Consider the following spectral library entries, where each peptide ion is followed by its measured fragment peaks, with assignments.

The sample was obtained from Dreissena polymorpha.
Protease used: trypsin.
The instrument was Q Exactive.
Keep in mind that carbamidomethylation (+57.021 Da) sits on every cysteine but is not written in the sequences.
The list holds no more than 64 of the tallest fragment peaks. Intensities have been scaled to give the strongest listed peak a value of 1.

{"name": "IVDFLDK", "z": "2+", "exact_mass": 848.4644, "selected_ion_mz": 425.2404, "mzs": [69.071, 70.066, 72.081, 84.081, 86.097, 120.081, 129.102, 130.086, 147.113, 175.119, 185.165, 213.160, 215.103, 226.118, 233.167, 235.108, 244.129, 262.140, 263.103, 362.170, 375.223, 376.186, 491.216, 522.292, 587.359, 637.318, 736.383], "intensities": [0.036, 0.019, 0.142, 0.049, 1.000, 0.143, 0.067, 0.026, 0.101, 0.020, 0.320, 0.045, 0.011, 0.010, 0.011, 0.127, 0.021, 0.194, 0.138, 0.057, 0.094, 0.047, 0.011, 0.087, 0.011, 0.134, 0.044], "label": ["", "", "imm(V)", "imm(K-NH3)", "imm(L/I)", "imm(F)", "y1-H2O", "y1-NH3", "y1", "", "a2", "b2", "internal VD", "", "", "internal DF-CO", "y2-H2O", "y2", "internal DF", "internal VDF", "y3", "internal DFL", "internal DFLD", "y4", "", "y5", "y6"]}
How sure: 98%

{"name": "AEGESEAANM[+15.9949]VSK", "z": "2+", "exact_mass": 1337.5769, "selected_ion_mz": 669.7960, "mzs": [101.071, 102.055, 108.816, 110.071, 120.081, 129.102, 130.086, 141.065, 147.113, 155.081, 159.076, 167.056, 173.092, 173.128, 175.118, 183.113, 187.071, 199.070, 201.087, 213.508, 217.081, 230.112, 234.143, 258.108, 260.195, 270.109, 274.100, 288.119, 294.180, 298.104, 355.068, 357.066, 359.027, 359.150, 361.024, 367.119, 387.151, 467.213, 480.249, 530.292, 582.251, 594.288, 601.329, 629.317, 637.831, 638.325, 661.338, 665.326, 672.365, 736.363, 801.406, 865.407, 870.423, 871.430, 888.445, 952.445, 968.448, 981.473, 994.416, 1011.430, 1074.510, 1075.492, 1138.500], "intensities": [0.161, 0.316, 0.046, 0.084, 0.091, 0.472, 0.169, 0.058, 0.292, 0.210, 0.185, 0.044, 1.000, 0.062, 0.186, 0.044, 0.315, 0.088, 0.737, 0.217, 0.066, 0.059, 0.218, 0.381, 0.051, 0.057, 0.056, 0.095, 0.061, 0.050, 0.054, 0.051, 0.312, 0.075, 0.367, 0.073, 0.061, 0.050, 0.058, 0.065, 0.141, 0.235, 0.076, 0.071, 0.337, 0.173, 0.051, 0.256, 0.244, 0.475, 0.070, 0.181, 0.056, 0.062, 0.286, 0.465, 0.164, 0.069, 0.092, 0.065, 0.207, 0.089, 0.294], "label": ["", "imm(E)", "", "", "", "y1-H2O", "y1-NH3", "", "y1", "", "internal EG-CO", "", "a2", "", "", "", "internal EG", "internal ES-H2O", "b2", "", "internal ES", "a3", "y2", "b3", "", "internal SEA-H2O", "", "internal SEA", "", "", "", "", "", "", "", "", "b4", "", "y4", "y5-CH4SO", "", "y5", "y6-CH4SO", "", "", "", "", "y6", "y7-CH4SO", "y7", "y8-CH4SO", "y8", "", "", "y9-CH4SO", "y9", "", "", "", "", "y11-CH4SO", "", "y11"]}
How sure: 99%

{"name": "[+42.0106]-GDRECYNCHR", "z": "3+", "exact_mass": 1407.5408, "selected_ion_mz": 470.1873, "mzs": [100.040, 102.055, 110.072, 112.088, 116.017, 127.086, 128.107, 129.102, 130.086, 133.043, 136.076, 142.086, 147.113, 157.109, 159.076, 173.129, 175.071, 175.119, 187.072, 187.108, 201.124, 231.098, 236.610, 237.124, 246.127, 265.118, 276.601, 295.151, 298.099, 312.177, 371.168, 393.888, 455.188, 472.211, 490.723, 500.205, 517.237, 533.214, 544.276, 569.226, 586.252, 597.215, 611.367, 632.245, 660.241, 684.366, 732.293, 740.403, 749.319, 795.311, 841.456, 859.452, 937.338], "intensities": [0.124, 0.039, 0.406, 0.053, 0.154, 0.034, 0.032, 0.442, 0.120, 0.249, 1.000, 0.034, 0.161, 0.031, 0.256, 0.043, 0.035, 0.424, 0.188, 0.324, 0.060, 0.058, 0.034, 0.235, 0.033, 0.050, 0.040, 0.046, 0.035, 0.163, 0.138, 0.038, 0.045, 0.443, 0.041, 0.263, 0.113, 0.036, 0.046, 0.263, 0.254, 0.039, 0.060, 0.180, 0.383, 0.043, 0.055, 0.054, 0.039, 0.111, 0.158, 0.051, 0.047], "label": ["b1", "imm(E)", "imm(H)", "imm(R-NH3)", "", "", "", "", "", "imm(C(cam))", "imm(Y)", "", "", "y1-H2O", "", "", "", "y1", "a2", "", "", "", "y3++", "", "", "", "", "y2-NH3", "internal CH", "y2", "b3", "", "y3-NH3", "y3", "", "b4", "", "", "", "y4-NH3", "y4", "", "", "a5", "b5", "", "y5-NH3", "", "y5", "", "", "", "b7"]}
How sure: 99%